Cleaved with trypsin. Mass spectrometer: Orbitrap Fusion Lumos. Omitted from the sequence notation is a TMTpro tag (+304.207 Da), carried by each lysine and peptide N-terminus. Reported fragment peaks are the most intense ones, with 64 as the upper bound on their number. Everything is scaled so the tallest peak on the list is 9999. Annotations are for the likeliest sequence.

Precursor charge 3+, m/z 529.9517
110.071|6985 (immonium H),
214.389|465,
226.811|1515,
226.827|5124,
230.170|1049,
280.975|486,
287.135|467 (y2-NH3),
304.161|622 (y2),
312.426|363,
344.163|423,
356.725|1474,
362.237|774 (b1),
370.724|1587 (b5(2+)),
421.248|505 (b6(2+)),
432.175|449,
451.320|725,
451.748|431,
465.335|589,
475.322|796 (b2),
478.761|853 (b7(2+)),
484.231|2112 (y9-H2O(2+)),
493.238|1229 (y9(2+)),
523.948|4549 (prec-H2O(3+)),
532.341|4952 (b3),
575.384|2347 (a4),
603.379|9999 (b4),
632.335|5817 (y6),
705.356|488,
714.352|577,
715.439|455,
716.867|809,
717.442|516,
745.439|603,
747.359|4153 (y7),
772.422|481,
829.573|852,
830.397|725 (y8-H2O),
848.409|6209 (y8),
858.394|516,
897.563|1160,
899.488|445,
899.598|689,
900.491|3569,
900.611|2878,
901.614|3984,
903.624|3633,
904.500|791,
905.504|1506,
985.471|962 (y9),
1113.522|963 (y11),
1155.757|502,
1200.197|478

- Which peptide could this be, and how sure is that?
  GLGAHTDSGALER (secure)